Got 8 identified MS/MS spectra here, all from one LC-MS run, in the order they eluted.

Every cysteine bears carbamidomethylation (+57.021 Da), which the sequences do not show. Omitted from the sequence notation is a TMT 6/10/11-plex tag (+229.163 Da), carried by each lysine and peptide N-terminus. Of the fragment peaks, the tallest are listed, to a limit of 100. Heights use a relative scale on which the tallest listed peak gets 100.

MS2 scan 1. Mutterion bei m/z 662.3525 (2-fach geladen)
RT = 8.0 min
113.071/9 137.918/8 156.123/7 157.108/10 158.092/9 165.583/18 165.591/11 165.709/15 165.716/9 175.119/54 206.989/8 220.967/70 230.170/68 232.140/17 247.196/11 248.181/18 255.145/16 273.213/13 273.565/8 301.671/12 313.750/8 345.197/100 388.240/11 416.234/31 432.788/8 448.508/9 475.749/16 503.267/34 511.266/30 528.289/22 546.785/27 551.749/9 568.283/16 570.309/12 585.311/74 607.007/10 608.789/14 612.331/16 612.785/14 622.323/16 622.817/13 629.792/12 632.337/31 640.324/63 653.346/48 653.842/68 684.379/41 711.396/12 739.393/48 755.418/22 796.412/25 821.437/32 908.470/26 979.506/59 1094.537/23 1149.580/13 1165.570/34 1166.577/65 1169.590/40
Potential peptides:
* DASHVGPGAAGR (almost certain)
Intensity explained: 63%
Protein match: DNA mismatch repair protein MutL (mutL, A0ABX6NL73)
Residues: 441-452
Organism: Oceanidesulfovibrio marinus
Residues whose order the peaks leave open: P7-G8
Peak assignments: 345.197 [b1], 585.311 [y7], 230.170 [intact tag], 653.842 [prec-NH3++], 640.324 [b4], 979.506 [y11], 175.119 [y1], 653.346 [prec-H2O++], 739.393 [b5], 684.379 [y8], 503.267 [b3], 821.437 [y9], 416.234 [b2], 511.266 [b9++], 546.785 [b10++], 908.470 [y10], 796.412 [b6], 528.289 [y6], 232.140 [y2], 568.283 [y7-NH3], 612.331 [a4], 475.749 [b8++], 1149.580 [b11], 711.396 [a5], 388.240 [a2], 157.108 [y1-H2O], 158.092 [y1-NH3]

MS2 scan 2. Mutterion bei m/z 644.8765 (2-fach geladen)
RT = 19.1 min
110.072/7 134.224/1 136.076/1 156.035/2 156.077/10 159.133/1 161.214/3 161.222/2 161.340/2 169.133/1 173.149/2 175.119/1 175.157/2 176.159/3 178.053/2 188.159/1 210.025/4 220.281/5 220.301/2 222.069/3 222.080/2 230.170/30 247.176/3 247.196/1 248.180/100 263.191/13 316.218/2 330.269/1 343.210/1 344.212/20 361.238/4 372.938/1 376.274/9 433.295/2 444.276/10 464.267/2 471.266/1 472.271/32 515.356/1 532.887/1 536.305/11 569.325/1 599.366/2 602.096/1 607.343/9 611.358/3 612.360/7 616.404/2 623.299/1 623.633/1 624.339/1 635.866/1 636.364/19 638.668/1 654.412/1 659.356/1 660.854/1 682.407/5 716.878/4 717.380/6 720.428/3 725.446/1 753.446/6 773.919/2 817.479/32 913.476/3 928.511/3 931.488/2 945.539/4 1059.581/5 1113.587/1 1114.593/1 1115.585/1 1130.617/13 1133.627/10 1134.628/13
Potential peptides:
* NQPLACK (almost certain)
Intensity explained: 43%
Protein match: Transcriptional regulator (DQK91_08615, A0A6P1ZHX4)
Residues: 105-111
Organism: Oceanidesulfovibrio marinus
Residues whose order the peaks leave open: none
Peak assignments: 817.479 [y5], 472.271 [b2], 230.170 [intact tag], 344.212 [b1], 636.364 [prec-NH3++], 536.305 [y2], 444.276 [a2], 376.274 [y1], 607.343 [y3], 753.446 [b5], 682.407 [b4], 945.539 [y6], 928.511 [y6-NH3], 913.476 [b6], 720.428 [y4], 316.218 [a1], 635.866 [prec-H2O++], 654.412 [a4], 569.325 [b3], 725.446 [a5]

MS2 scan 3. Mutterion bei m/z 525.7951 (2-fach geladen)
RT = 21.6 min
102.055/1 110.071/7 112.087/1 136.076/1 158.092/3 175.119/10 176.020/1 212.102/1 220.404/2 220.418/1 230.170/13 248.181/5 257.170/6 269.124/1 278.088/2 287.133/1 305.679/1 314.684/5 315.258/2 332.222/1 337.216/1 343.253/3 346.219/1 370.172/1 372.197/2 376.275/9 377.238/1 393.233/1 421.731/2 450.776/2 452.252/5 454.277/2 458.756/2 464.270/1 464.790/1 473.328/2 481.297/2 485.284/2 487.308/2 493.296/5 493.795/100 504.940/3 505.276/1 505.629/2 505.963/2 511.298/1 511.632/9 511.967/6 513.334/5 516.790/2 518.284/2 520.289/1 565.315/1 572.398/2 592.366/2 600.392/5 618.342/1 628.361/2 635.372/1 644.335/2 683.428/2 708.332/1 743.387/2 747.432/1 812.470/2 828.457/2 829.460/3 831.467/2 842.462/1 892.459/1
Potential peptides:
* ISGLM[Oxidation]ER (highly likely)
Intensity explained: 54%
Protein match: Protein translocase subunit SecA (secA, A0A6P1ZP92)
Residues: 556-562
Organism: Oceanidesulfovibrio marinus
Residues whose order the peaks leave open: S2-G3
Peak assignments: 493.795 [prec-CH4SO++], 230.170 [intact tag], 175.119 [y1], 600.392 [b4], 158.092 [y1-NH3], 343.253 [b1], 315.258 [a1], 516.790 [prec-H2O++], 644.335 [y6-CH4SO], 572.398 [a4], 487.308 [b3], 683.428 [b5-CH4SO], 812.470 [b6-CH4SO], 112.087 [immonium R-NH3], 708.332 [y6], 747.432 [b5], 287.133 [y2-NH3], 102.055 [immonium E]

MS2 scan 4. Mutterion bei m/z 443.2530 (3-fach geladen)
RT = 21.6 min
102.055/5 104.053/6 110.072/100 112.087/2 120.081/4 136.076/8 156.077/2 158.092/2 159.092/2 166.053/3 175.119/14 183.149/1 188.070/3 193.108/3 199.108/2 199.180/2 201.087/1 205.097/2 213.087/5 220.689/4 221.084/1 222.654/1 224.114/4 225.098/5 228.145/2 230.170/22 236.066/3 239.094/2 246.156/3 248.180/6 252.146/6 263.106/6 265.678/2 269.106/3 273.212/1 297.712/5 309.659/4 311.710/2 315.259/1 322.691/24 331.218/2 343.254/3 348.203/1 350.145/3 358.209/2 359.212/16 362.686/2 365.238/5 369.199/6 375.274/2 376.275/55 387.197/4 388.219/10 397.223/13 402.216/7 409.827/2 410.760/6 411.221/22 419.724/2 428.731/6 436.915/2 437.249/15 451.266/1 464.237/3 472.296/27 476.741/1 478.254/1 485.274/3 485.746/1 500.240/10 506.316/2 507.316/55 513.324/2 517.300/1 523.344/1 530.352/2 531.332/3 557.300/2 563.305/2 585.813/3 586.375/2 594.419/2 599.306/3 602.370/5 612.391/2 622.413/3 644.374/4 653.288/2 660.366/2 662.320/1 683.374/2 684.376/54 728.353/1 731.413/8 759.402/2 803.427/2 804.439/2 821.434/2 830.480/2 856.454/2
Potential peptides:
* EIPDHMK (almost certain)
Intensity explained: 65%
Protein match: PAS domain-containing protein (DQK91_10345, A0A6P1ZG63)
Residues: 414-420
Organism: Oceanidesulfovibrio marinus
Residues whose order the peaks leave open: none
Peak assignments: 110.072 [immonium H], 507.316 [y2], 376.275 [y1], 684.376 [b4], 472.296 [b2], 322.691 [y3++], 230.170 [intact tag], 411.221 [b5++], 359.212 [b1], 437.249 [prec-H2O+++], 402.216 [b5-H2O++], 428.731 [y5++], 104.053 [immonium M], 102.055 [immonium E], 213.087 [internal-PD], 644.374 [y3], 350.145 [internal-PDH], 485.274 [y6++], 269.106 [internal-HM], 331.218 [a1], 759.402 [y4], 419.724 [y5-H2O++], 821.434 [b5], 856.454 [y5], 803.427 [b5-H2O], 476.741 [b6++]

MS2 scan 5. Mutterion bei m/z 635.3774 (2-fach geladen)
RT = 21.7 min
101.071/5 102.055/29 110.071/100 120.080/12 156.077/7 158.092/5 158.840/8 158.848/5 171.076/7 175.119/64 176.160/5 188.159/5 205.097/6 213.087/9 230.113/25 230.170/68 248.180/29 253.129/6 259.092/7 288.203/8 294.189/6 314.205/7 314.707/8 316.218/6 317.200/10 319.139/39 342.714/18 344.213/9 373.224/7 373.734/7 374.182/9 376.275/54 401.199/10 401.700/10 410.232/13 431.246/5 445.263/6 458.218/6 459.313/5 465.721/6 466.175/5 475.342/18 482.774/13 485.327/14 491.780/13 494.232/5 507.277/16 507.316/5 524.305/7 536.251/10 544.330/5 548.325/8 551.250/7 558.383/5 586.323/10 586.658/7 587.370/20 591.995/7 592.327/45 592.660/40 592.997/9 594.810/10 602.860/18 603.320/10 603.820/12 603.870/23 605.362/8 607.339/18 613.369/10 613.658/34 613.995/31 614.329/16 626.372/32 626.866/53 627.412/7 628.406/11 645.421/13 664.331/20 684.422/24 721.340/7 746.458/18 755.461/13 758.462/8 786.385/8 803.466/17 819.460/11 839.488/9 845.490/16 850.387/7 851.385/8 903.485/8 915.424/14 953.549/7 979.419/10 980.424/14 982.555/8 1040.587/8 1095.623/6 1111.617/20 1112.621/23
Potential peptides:
* SGGITISHLR (almost certain)
Intensity explained: 29%
Protein match: Pyruvate:ferredoxin oxidoreductase (nifJ, A0ABX6NC80)
Residues: 458-467
Organism: Oceanidesulfovibrio marinus
Residues whose order the peaks leave open: T5-I6
Peak assignments: 110.071 [immonium H], 230.170 [intact tag], 175.119 [y1], 626.866 [prec-NH3++], 626.372 [prec-H2O++], 845.490 [b7], 482.774 [b8-H2O++], 491.780 [b8++], 317.200 [b1], 758.462 [b6], 288.203 [y2], 982.555 [b8], 548.325 [b9++], 953.549 [y9], 1095.623 [b9], 158.092 [y1-NH3], 431.246 [b3], 544.330 [b4]

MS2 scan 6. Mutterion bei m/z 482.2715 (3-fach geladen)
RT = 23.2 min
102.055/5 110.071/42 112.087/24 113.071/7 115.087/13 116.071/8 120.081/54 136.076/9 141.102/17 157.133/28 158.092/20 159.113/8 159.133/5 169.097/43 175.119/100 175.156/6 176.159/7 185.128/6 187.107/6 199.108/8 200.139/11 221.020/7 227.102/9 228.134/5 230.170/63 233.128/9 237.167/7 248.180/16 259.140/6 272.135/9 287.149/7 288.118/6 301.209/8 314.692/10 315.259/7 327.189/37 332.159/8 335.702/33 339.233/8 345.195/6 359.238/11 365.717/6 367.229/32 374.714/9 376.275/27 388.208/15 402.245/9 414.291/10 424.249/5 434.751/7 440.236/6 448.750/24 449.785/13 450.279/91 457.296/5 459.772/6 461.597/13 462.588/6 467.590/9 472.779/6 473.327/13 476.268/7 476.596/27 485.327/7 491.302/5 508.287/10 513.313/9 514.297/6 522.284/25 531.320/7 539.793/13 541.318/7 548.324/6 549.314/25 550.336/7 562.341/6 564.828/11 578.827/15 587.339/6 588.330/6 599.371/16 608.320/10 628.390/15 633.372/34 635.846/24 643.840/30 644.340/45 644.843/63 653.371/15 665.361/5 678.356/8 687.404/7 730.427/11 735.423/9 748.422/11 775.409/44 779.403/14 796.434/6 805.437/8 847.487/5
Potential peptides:
* HFRPEFLNR (almost certain)
Intensity explained: 44%
Protein match: Chaperone protein ClpB (clpB, A0ABX6NDD3)
Residues: 762-770
Organism: Oceanidesulfovibrio marinus
Residues whose order the peaks leave open: none
Peak assignments: 175.119 [y1], 230.170 [intact tag], 120.081 [immonium F], 775.409 [y6], 110.071 [immonium H], 327.189 [b3-NH3++], 335.702 [b3++], 367.229 [b1], 476.596 [prec-NH3+++], 522.284 [b6++], 549.314 [y4], 635.846 [b8++], 448.750 [b5++], 112.087 [immonium R-NH3], 158.092 [y1-NH3], 388.208 [y6++], 578.827 [b7++], 653.371 [b3-NH3], 539.793 [y8++], 402.245 [y3], 272.135 [y2-NH3], 678.356 [y5], 339.233 [a1], 476.268 [prec-H2O+++], 259.140 [y6+++], 440.236 [b5-NH3++], 514.297 [b2], 102.055 [immonium E]

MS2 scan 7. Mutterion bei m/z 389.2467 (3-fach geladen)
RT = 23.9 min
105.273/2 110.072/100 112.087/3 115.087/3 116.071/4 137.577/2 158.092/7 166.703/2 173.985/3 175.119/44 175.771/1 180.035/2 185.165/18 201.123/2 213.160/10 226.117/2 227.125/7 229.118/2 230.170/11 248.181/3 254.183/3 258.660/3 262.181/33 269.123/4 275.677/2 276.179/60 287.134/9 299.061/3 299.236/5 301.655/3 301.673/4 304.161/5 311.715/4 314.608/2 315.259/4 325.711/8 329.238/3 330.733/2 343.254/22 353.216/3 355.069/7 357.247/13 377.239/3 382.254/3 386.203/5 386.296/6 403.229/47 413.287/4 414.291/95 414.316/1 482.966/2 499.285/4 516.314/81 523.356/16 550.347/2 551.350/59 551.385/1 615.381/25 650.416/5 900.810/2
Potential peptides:
* LAHVIVER (almost certain)
Intensity explained: 83%
Protein match: Selenocysteine-specific elongation factor (selB, A0A6P1ZIN4)
Residues: 485-492
Organism: Oceanidesulfovibrio marinus
Residues whose order the peaks leave open: none
Peak assignments: 110.072 [immonium H], 414.291 [b2], 516.314 [y4], 276.179 [b3++], 551.350 [b3], 403.229 [y3], 175.119 [y1], 615.381 [y5], 343.254 [b1], 185.165 [internal-VI-CO], 523.356 [a3], 230.170 [intact tag], 213.160 [internal-VI], 287.134 [y2-NH3], 325.711 [b4++], 158.092 [y1-NH3], 386.296 [a2], 304.161 [y2], 386.203 [y3-NH3], 650.416 [b4], 315.259 [a1], 499.285 [y4-NH3], 112.087 [immonium R-NH3], 382.254 [b5++], 258.660 [y4++], 229.118 [internal-VE], 201.123 [internal-VE-CO]

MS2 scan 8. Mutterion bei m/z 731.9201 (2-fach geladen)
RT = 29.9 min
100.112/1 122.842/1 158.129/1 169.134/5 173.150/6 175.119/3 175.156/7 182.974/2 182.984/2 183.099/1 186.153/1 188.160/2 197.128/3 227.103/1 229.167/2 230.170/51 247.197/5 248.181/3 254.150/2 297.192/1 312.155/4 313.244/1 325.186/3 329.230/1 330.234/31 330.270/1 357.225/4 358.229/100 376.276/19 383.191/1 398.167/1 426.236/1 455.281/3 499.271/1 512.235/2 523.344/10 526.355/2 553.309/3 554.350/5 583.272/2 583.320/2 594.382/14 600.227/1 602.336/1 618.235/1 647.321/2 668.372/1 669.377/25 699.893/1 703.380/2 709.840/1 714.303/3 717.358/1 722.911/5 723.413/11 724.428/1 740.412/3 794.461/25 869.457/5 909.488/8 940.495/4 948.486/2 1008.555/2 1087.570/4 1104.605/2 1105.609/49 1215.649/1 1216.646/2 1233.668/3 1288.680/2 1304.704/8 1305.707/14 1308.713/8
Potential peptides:
* QPVDAEAFK (almost certain)
Intensity explained: 75%
Protein match: Aldehyde ferredoxin oxidoreductase (DQK91_14670, A0A6P1ZDK1)
Residues: 215-223
Organism: Oceanidesulfovibrio marinus
Residues whose order the peaks leave open: none
Peak assignments: 358.229 [b1], 230.170 [intact tag], 1105.609 [y8], 330.234 [a1], 794.461 [y5], 669.377 [b4], 376.276 [y1], 594.382 [y3], 523.344 [y2], 909.488 [y6], 169.134 [internal-PV-CO], 554.350 [b3], 869.457 [b6], 722.911 [prec-H2O++], 940.495 [b7], 1087.570 [b8], 312.155 [internal-PVD], 553.309 [y8++], 197.128 [internal-PV], 740.412 [b5], 455.281 [b2], 526.355 [a3], 1008.555 [y7], 512.235 [internal-PVDAE], 583.272 [internal-PVDAEA], 383.191 [internal-PVDA]

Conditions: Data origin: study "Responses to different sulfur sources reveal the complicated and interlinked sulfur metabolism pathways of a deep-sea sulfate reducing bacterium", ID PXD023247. Species sampled: Oceanidesulfovibrio marinus. Recorded for this sample: run type: fraction series; strain: CS1; material: cells. Proteins were proteolysed with trypsin. Setup: Q Exactive Plus, HCD.